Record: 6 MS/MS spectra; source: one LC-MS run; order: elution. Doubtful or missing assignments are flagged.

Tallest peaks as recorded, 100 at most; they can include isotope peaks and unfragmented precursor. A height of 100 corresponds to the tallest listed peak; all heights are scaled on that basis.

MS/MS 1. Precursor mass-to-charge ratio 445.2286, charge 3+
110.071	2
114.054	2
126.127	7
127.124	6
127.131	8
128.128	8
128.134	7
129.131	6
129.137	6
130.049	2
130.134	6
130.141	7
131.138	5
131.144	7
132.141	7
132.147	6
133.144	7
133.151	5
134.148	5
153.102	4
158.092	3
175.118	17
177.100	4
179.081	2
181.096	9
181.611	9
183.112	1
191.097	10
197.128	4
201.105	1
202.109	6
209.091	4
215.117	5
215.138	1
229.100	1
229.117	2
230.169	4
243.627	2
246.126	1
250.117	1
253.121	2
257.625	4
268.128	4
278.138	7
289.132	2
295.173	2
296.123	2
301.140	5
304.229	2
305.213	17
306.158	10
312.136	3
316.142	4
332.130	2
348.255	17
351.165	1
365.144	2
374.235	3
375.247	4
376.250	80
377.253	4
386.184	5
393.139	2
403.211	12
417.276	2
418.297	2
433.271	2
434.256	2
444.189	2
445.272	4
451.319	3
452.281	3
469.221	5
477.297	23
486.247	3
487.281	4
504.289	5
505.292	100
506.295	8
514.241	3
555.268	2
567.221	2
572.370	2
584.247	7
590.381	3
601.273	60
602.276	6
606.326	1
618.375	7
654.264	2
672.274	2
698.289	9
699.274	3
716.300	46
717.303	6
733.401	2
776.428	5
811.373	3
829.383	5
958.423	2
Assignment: (tmtpro)-AELDDT(-h2o)PMR, probable, 90%
Chemical formula: C50[13C]7H93N13[15N]2O19S
Mass error: -2.1 ppm
Explained intensity: 82%
Cleavages seen: 8 of 8
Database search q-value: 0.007
Fragment annotation: reporter (126.127), reporter (127.124), reporter (127.131), reporter (128.128), reporter (128.134), reporter (129.131), reporter (129.137), reporter (130.134), reporter (130.141), reporter (131.138), reporter (131.144), reporter (132.141), reporter (132.147), reporter (133.144), reporter (133.151), reporter (134.148), int(T(-h2o)P-CO) (153.102), y1-NH3 (158.092), y1 (175.118), int(T(-h2o)P) (181.096), int(PM-CO) (201.105), y3^2 (202.109), int(PM) (229.100), int(LD) (229.117), y4^2 (243.627), y2-NH3 (289.132), int(DT(-h2o)P) (296.123), y5^2 (301.140), tag ion (305.213), y2 (306.158), int(T(-h2o)PM) (312.136), a1 (348.255), b1 (376.250), b1 13C (377.253), y3-NH3 (386.184), y3 (403.211), y4-NH3 (469.221), a2 (477.297), y4 (486.247), b2-H2O (487.281), b2 (505.292), b2 13C (506.295), y5-NH3 (584.247), a3 (590.381), y5 (601.273), y5 13C (602.276), b3 (618.375), y6-H2O (698.289), y6-NH3 (699.274), y6 (716.300), y6 13C (717.303), b4 (733.401), y7-H2O (811.373), y7 (829.383), y8 (958.423)

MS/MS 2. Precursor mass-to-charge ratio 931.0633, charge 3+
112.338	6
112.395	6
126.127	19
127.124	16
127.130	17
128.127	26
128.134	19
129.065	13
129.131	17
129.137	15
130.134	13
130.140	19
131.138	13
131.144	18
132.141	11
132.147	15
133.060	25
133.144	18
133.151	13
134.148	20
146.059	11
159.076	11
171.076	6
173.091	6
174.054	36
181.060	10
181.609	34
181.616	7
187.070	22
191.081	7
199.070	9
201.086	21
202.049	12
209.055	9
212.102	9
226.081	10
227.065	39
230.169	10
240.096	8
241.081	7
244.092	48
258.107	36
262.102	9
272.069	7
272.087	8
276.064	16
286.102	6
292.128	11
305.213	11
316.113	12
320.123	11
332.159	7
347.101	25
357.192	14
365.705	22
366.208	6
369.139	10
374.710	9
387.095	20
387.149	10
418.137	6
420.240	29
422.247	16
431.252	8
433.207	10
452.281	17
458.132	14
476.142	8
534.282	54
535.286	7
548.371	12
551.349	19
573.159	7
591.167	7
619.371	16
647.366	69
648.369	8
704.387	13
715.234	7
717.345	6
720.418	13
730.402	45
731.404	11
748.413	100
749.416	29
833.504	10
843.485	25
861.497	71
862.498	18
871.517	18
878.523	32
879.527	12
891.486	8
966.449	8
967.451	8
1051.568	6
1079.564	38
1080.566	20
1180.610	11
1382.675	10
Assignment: (tmtpro)-DNLTLW(diox)TSDSAGEEC(cam)DAAEGAEN, possible, 40%
Fragment annotation: reporter (126.127), reporter (127.124), reporter (127.130), reporter (128.127), reporter (128.134), reporter (129.131), reporter (129.137), reporter (130.134), reporter (130.140), reporter (131.138), reporter (131.144), reporter (132.141), reporter (132.147), reporter (133.144), reporter (133.151), reporter (134.148), int(AGE-H2O) (240.096), y2-H2O (244.092), int(AGE) (258.107), y2 (262.102), tag ion (305.213), y3-NH3 (316.113), int(C(cam)DA) (347.101), int(AGEE) (387.149), int(C(cam)DAA) (418.137), b1 (420.240), int(TLW(diox)) (433.207), int(GEEC(cam)) (476.142), b2 (534.282), b2 13C (535.286), a3 (619.371), b3 (647.366), b3 13C (648.369), a4 (720.418), b4-H2O (730.402), b4-H2O 13C (731.404), b4 (748.413), b4 13C (749.416), a5 (833.504), b5-H2O (843.485), b5 (861.497), b5 13C (862.498), a6 (1051.568), b6 (1079.564), b6 13C (1080.566), b7 (1180.610), b9 (1382.675)

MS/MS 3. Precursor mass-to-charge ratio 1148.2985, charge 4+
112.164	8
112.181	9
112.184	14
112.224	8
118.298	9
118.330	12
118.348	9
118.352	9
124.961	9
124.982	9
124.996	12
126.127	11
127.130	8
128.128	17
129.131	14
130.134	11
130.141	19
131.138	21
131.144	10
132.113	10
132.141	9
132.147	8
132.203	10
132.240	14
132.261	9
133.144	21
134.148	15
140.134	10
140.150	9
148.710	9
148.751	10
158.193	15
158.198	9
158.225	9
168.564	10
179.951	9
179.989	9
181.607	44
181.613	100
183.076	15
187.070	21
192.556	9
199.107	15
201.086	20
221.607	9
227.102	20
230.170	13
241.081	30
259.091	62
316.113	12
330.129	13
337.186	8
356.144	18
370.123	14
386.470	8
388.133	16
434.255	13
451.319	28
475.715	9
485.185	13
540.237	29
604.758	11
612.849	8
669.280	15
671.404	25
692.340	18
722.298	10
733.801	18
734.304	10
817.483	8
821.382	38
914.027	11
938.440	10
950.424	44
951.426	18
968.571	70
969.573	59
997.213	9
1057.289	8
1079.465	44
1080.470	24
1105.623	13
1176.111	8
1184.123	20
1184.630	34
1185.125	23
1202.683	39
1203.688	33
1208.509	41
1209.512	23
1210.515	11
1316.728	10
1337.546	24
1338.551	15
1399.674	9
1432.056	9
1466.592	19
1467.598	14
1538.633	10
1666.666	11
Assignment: (tmtpro)-EEEEEEEEEAEAGEEAVPEEEGPTVVLNPHPSLGYK(tmtpro) with an M+1 precursor, probable, 90%
Chemical formula: C185[13C]14H304N42[15N]4O77
Explained intensity: 54%
Cleavages seen: 16 of 35
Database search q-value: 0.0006
Fragment annotation: reporter (126.127), reporter (127.130), reporter (128.128), reporter (129.131), reporter (130.134), reporter (130.141), reporter (131.138), reporter (131.144), reporter (132.141), reporter (132.147), reporter (133.144), reporter (134.148), int(GEE) (316.113), int(EEA) (330.129), int(PEE) (356.144), int(EEE-H2O) (370.123), int(EEE) (388.133), b1 (434.255), y1 (451.319), int(PEEE) (485.185), y3 (671.404), b3 (692.340), b4 (821.382), b5 (950.424), b5 13C (951.426), y6 (968.571), y6 13C (969.573), b6 (1079.465), b6 13C (1080.470), y7 (1105.623), y19^2 (1184.123), y19^2 13C (1184.630), y19^2 13C2 (1185.125), y8 (1202.683), y8 13C (1203.688), b7 (1208.509), b7 13C (1209.512), b7 13C2 (1210.515), y9 (1316.728), b8 (1337.546), b8 13C (1338.551), b9 (1466.592), b9 13C (1467.598), b11 (1666.666)

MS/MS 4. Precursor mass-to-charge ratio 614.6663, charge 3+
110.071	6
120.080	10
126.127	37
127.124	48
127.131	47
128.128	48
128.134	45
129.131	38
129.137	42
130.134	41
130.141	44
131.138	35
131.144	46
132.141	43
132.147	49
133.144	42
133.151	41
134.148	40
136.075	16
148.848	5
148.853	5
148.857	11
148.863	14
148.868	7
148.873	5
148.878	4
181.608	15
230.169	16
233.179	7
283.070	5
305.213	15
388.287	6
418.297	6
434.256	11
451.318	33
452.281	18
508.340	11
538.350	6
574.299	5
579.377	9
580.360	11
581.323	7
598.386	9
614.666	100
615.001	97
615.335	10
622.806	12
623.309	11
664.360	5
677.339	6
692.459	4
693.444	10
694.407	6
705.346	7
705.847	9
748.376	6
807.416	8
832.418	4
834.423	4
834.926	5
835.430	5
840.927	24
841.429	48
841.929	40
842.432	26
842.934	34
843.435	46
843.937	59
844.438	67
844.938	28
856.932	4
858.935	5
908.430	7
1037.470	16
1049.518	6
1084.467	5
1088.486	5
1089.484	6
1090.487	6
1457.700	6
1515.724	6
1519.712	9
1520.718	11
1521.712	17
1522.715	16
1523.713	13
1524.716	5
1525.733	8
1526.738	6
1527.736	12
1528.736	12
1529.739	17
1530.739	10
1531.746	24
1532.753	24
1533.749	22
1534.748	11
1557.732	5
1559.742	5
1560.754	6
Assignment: (tmtpro)-EFLVAGGEDFK(tmtpro) plus a sodium ion in place of a proton (+21.982 Da), site not determined, possible, 40%
Fragment annotation: immonium F (120.080), reporter (126.127), reporter (127.124), reporter (127.131), reporter (128.128), reporter (128.134), reporter (129.131), reporter (129.137), reporter (130.134), reporter (130.141), reporter (131.138), reporter (131.144), reporter (132.141), reporter (132.147), reporter (133.144), reporter (133.151), reporter (134.148), tag ion (305.213), b1 (434.256), y1 (451.318), b2 (581.323), y2 (598.386), p^3 (614.666), p^3 13C (615.001), p^3 13C2 (615.335), b3 (694.407), y7 (1049.518)

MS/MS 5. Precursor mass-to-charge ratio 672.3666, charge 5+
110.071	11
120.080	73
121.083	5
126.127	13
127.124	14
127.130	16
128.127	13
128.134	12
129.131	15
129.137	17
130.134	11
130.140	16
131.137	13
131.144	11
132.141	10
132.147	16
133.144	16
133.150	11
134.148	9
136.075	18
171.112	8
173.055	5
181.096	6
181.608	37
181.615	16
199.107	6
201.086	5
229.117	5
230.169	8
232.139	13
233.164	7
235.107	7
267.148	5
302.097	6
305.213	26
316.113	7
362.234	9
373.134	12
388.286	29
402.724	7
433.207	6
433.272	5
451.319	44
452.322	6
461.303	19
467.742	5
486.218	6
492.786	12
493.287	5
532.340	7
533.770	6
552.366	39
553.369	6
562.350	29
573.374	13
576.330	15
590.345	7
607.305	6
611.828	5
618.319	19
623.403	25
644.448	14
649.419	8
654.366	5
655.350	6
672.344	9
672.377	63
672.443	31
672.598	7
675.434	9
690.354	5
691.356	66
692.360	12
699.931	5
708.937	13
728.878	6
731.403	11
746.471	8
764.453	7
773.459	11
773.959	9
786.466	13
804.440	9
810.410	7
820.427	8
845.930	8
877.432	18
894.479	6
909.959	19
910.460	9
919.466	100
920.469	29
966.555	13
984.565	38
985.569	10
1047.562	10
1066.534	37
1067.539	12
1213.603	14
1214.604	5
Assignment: (tmtpro)-GVDDLDFFIGDEAIEK(tmtpro)PTYATK(tmtpro) with an M+1 precursor, confident, 99%
Chemical formula: C135[13C]21H241N27[15N]6O47
Explained intensity: 69%
Cleavages seen: 15 of 21
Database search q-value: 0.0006
Fragment annotation: immonium F (120.080), immonium F 13C (121.083), reporter (126.127), reporter (127.124), reporter (127.130), reporter (128.127), reporter (128.134), reporter (129.131), reporter (129.137), reporter (130.134), reporter (130.140), reporter (131.137), reporter (131.144), reporter (132.141), reporter (132.147), reporter (133.144), reporter (133.150), reporter (134.148), immonium Y (136.075), int(IG) (171.112), int(GD) (173.055), int(PT-H2O) (181.096), int(PT) (199.107), int(EA) (201.086), int(DL) (229.117), int(YA) (235.107), int(GDE) (302.097), tag ion (305.213), int(DEA) (316.113), b1 (362.234), int(GDEA) (373.134), int(FIGD) (433.207), y1 (451.319), y1 13C (452.322), b2 (461.303), y6^2 (492.786), y6^2 13C (493.287), y2 (552.366), y2 13C (553.369), int(EK(tmtpro)) (562.350), b3 (576.330), y3 (623.403), int(IEK(tmtpro)) (675.434), b4 (691.356), b4 13C (692.360), y7-H2O^2 (699.931), y7^2 (708.937), int(AIEK(tmtpro)) (746.471), y8-H2O^2 (764.453), y8^2 (773.459), y8^2 13C (773.959), y4 (786.466), b5 (804.440), b6 (919.466), b6 13C (920.469), y6-H2O (966.555), y6 (984.565), y6 13C (985.569), b7 (1066.534), b7 13C (1067.539), b8 (1213.603), b8 13C (1214.604)

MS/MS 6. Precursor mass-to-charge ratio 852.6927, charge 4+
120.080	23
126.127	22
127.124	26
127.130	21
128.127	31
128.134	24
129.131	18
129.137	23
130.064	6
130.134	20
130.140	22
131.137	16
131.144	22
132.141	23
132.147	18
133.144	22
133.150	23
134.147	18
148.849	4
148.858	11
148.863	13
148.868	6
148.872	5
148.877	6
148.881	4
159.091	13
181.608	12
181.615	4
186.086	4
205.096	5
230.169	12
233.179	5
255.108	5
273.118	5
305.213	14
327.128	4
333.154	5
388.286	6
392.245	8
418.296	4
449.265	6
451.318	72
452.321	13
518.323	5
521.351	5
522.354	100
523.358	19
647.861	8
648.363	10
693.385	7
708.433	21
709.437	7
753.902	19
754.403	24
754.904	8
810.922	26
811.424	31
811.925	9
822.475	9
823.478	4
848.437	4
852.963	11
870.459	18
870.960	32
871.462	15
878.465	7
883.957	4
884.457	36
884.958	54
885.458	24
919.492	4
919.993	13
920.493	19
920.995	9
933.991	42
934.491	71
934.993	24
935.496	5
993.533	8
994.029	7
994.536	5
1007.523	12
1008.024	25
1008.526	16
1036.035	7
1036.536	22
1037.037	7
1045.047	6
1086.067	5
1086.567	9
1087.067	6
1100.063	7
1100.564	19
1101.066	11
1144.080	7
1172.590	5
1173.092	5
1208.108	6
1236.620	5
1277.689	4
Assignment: (tmtpro)-SGPFGQIFRPDNFVFGQSGAGNNWAK(tmtpro) with an M+1 precursor, probable, 85%
Chemical formula: C144[13C]14H230N38[15N]4O42
Explained intensity: 83%
Cleavages seen: 17 of 25
Fragment annotation: immonium F (120.080), reporter (126.127), reporter (127.124), reporter (127.130), reporter (128.127), reporter (128.134), reporter (129.131), reporter (129.137), reporter (130.134), reporter (130.140), reporter (131.137), reporter (131.144), reporter (132.141), reporter (132.147), reporter (133.144), reporter (133.150), reporter (134.147), immonium W (159.091), int(GQ) (186.086), int(FG) (205.096), int(GQS-H2O) (255.108), int(GQS) (273.118), tag ion (305.213), int(PDN) (327.128), int(FGQ) (333.154), b1 (392.245), b2 (449.265), y1 (451.318), y1 13C (452.321), a3 (518.323), y2 (522.354), y2 13C (523.358), b9^2 (647.861), b9^2 13C (648.363), b4 (693.385), y3 (708.433), y3 13C (709.437), b11^2 (753.902), b11^2 13C (754.403), b11^2 13C2 (754.904), b12^2 (810.922), y13-H2O^2 (811.424), y13-H2O^2 13C (811.925), y4 (822.475), y4 13C (823.478), b6 (878.465), b13^2 (884.457), y14-H2O^2 (884.958), y14-H2O^2 13C (885.458), y5-NH3 (919.492), y5-NH3 13C (920.493), b14^2 (933.991), b14^2 13C (934.491), b14^2 13C2 (934.993), b14^2 13C3 (935.496), y6 (993.533), y6 13C (994.536), b15^2 (1007.523), b15^2 13C (1008.024), b15^2 13C2 (1008.526), b16^2 (1036.035), b16^2 13C (1036.536), b16^2 13C2 (1037.037), b17^2 (1100.063), b17^2 13C (1100.564), b17^2 13C2 (1101.066), b9-NH3 (1277.689)

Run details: Species sampled: Homo sapiens. Conditions of this sample: material: Merkel cell carcinoma cells. Digestion was done with trypsin. Mass spectrometer Orbitrap Eclipse, fragmentation HCD.